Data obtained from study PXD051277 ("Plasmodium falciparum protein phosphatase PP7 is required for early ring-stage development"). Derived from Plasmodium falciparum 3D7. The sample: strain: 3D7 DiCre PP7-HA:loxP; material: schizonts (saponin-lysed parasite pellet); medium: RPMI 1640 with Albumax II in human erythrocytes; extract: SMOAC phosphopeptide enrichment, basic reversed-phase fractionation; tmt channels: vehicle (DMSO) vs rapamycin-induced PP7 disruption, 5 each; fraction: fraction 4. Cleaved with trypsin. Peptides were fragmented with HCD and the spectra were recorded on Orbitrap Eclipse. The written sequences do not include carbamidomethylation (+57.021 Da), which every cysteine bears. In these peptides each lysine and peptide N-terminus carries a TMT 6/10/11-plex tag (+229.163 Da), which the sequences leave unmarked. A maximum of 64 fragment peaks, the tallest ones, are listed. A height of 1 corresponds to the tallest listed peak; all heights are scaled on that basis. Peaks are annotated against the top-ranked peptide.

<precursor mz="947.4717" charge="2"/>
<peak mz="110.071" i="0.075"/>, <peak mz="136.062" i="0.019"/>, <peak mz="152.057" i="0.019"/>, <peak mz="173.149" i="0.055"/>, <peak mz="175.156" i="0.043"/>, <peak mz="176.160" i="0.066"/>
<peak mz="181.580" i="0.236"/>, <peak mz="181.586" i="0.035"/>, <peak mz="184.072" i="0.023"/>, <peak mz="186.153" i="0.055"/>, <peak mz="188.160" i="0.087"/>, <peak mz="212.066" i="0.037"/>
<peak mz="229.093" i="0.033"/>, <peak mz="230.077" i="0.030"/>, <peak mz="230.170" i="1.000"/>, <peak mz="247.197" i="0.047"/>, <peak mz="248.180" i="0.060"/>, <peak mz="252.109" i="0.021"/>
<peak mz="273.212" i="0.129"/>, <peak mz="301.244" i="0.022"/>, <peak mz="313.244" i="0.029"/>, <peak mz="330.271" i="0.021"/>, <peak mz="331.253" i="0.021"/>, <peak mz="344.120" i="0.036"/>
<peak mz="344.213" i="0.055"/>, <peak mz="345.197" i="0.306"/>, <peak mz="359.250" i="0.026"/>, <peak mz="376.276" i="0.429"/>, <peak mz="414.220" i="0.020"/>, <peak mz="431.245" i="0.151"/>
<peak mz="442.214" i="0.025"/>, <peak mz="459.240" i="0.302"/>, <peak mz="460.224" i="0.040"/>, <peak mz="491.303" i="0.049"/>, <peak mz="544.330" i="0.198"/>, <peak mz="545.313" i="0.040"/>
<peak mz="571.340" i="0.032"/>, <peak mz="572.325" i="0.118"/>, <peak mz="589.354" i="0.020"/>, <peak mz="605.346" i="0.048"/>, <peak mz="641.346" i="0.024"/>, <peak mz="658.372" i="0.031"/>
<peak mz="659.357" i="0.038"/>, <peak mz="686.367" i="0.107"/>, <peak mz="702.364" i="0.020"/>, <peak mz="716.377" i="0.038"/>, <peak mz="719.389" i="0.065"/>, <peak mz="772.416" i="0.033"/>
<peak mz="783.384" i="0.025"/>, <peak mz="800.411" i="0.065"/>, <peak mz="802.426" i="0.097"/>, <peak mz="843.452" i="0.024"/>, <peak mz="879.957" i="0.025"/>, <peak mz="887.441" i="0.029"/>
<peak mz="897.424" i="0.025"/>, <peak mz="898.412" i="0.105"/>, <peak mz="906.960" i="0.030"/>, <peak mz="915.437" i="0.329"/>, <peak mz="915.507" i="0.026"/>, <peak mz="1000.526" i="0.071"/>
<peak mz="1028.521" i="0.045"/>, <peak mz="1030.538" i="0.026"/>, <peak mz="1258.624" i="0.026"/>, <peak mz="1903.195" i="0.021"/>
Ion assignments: 229.093 -> internal NN; 230.077 -> internal ND; 230.170 -> intact tag; 344.120 -> internal NND; 345.197 -> b1; 359.250 -> y1-NH3; 376.276 -> y1; 431.245 -> a2; 442.214 -> b2-NH3; 459.240 -> b2; 491.303 -> y2; 544.330 -> a3; 572.325 -> b3; 605.346 -> y3; 658.372 -> a4; 686.367 -> b4; 702.364 -> y4-NH3; 719.389 -> y4; 772.416 -> a5; 783.384 -> b5-NH3; 800.411 -> b5; 802.426 -> y5-CH4SO; 887.441 -> a6; 897.424 -> b6-H2O; 898.412 -> b6-NH3; 915.437 -> b6; 915.507 -> y6-CH4SO; 1000.526 -> a7; 1028.521 -> b7; 1030.538 -> y7-CH4SO; 1258.624 -> y9-CH4SO
Call: DNINNDIM(+15.99)NNDK [0.99]
Modifications: oxidation on M8 | Chemical formula: C71[13C]8H130N20[15N]2O29S | Share of listed intensity explained: 72% | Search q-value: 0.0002 | Source protein: Transcription elongation factor SPT6, putative (PF3D7_1406200, Q8IM32) | Position in protein: 1720-1731 | Precursor neutral mass: 1892.929 Da